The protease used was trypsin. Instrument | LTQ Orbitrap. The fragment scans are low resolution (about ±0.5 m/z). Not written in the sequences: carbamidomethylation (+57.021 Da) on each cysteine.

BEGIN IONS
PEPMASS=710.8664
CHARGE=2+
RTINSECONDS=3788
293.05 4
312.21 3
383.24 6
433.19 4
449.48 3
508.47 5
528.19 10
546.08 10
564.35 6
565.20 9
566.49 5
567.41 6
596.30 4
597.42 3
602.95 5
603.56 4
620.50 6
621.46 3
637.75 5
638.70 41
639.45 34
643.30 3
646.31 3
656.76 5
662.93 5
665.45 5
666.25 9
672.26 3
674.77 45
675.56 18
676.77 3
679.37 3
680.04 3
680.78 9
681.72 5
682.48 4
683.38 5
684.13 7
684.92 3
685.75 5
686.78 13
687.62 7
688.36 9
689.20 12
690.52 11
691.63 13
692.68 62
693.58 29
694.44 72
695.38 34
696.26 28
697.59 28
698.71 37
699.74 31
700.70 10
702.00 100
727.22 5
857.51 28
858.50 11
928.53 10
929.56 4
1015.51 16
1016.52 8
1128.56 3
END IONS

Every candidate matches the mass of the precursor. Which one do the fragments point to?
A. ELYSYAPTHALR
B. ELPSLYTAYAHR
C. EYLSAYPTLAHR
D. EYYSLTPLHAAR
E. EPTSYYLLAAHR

The answer is C, EYLSAYPTLAHR. Matched b and y ions by option: 10 for A, 4 for B, 14 for C, 7 for D and 6 for E.

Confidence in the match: 99%
Labelled peaks: b2 293.05, y2 312.21, y3 383.24, y9++ 508.47, b5 564.35, y10++ 565.20, y6 694.44, y6 13C 695.38, prec-H2O++ 702.00, b6 727.22, y7 857.51, y7 13C 858.50, y8 928.53, y8 13C 929.56, y9 1015.51, y9 13C 1016.52, y10 1128.56